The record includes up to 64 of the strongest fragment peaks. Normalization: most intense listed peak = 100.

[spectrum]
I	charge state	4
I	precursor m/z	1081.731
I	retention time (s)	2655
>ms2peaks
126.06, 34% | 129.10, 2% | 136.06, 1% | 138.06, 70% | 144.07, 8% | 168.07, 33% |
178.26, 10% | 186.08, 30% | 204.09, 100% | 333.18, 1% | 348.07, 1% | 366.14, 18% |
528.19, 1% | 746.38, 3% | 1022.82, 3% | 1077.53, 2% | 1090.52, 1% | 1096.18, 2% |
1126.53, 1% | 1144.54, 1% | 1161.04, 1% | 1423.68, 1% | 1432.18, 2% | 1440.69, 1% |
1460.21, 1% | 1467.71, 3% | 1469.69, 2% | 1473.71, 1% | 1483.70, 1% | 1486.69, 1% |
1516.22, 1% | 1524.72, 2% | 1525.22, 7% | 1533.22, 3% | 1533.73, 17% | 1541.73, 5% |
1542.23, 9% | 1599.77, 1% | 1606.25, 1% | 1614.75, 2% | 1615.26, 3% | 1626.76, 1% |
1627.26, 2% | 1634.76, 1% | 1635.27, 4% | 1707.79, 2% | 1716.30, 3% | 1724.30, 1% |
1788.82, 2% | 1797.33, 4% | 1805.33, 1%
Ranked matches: none found
Precursor neutral mass: 4322.895 Da

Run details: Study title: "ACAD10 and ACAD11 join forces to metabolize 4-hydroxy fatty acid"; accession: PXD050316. Species of origin: Homo sapiens. Sample details: material: cell lysate affinity pull-down; extract: anti-HA pull-down. Proteolysis: Glu-C. Note that the data were acquired on Orbitrap Fusion Lumos with HCD fragmentation.